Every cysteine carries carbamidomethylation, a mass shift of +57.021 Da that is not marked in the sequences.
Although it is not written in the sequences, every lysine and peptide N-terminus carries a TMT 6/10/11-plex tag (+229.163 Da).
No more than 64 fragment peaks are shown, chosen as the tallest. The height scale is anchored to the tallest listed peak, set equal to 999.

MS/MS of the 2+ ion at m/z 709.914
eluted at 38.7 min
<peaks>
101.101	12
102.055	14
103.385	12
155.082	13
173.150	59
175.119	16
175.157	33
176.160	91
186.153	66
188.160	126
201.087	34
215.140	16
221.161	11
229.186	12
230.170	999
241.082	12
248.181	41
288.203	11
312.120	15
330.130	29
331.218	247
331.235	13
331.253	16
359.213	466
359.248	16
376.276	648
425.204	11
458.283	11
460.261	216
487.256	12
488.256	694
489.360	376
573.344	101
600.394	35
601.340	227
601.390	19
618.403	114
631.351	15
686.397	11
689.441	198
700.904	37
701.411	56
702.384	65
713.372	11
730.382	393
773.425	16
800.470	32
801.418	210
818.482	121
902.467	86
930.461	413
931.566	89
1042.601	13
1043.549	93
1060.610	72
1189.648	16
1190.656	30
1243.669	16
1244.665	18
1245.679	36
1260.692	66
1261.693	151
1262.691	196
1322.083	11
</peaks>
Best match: EEIEAEIK
Match probability: 99%
Monoisotopic mass: 1417.8070 Da | Bond coverage: 7 of 7 | Protein: 26S proteasome non-ATPase regulatory subunit 9 (Psmd9, Q9CR00) | Taxon: Mus musculus | Observed mass: 1417.813 Da | Order not fixed by the main ion series: none
Ions assigned:
- 102.055: immonium E
- 201.087: int EA
- 230.170: cleaved tag
- 312.120: int EAE-H2O
- 330.130: int EAE
- 331.218: a1
- 359.213: b1
- 359.248: y1-NH3
- 376.276: y1
- 460.261: a2
- 488.256: b2
- 489.360: y2
- 573.344: a3
- 600.394: y3-H2O
- 601.340: b3
- 618.403: y3
- 689.441: y4
- 700.904: prec-H2O^2
- 701.411: prec-H2O^2 iso1
- 702.384: a4
- 730.382: b4
- 773.425: a5
- 800.470: y5-H2O
- 801.418: b5
- 818.482: y5
- 902.467: a6
- 930.461: b6
- 931.566: y6
- 1042.601: y7-H2O
- 1043.549: b7
- 1060.610: y7

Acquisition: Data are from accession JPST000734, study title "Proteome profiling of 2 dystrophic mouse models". organism=Mus musculus. Recorded for this sample: strain: C57BL/6 background; material: tibialis anterior muscle; health: mixed: healthy and Duchenne muscular dystrophy models; time: 80 weeks of age; multiplexed genotypes: wild type, mdx, mdx52 (3 mice each); fraction: IEF fraction 24. The proteins underwent trypsin digestion. Acquisition details: instrument Q Exactive, fragmentation HCD.